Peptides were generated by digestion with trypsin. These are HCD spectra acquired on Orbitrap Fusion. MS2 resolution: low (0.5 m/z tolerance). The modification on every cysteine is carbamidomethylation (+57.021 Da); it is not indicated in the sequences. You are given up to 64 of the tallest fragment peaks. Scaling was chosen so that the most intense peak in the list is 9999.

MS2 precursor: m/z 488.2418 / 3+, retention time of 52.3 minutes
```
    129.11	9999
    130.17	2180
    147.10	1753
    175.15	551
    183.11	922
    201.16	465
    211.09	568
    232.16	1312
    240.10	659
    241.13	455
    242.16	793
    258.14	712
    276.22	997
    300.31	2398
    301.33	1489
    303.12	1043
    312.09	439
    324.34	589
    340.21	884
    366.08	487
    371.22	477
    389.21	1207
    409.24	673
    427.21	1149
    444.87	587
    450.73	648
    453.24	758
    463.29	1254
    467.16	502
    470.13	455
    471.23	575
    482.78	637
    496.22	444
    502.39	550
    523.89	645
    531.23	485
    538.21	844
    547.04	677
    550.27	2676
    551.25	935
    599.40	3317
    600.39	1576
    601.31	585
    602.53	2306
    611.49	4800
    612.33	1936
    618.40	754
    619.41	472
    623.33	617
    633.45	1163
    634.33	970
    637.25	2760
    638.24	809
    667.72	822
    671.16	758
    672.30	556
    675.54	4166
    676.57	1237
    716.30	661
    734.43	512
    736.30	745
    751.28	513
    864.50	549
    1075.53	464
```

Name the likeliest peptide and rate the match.
- IQDLETENMELK - 0.99

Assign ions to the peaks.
{"y1-H2O": 129.11, "y10++": 611.49, "y11++": 675.54, "b5": 599.40, "b5++": 300.31, "b10++ or y10-H2O++": 602.53, "y1": 147.10, "b5 13C": 600.39, "b8-H2O++": 463.29, "y3": 389.21, "b3-NH3": 340.21, "b9++": 538.21, "b4-NH3": 453.24, "y7": 864.50, "y3-H2O": 371.22, "b4": 470.13}

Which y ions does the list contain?
y1, y3, y7, y10 and y11.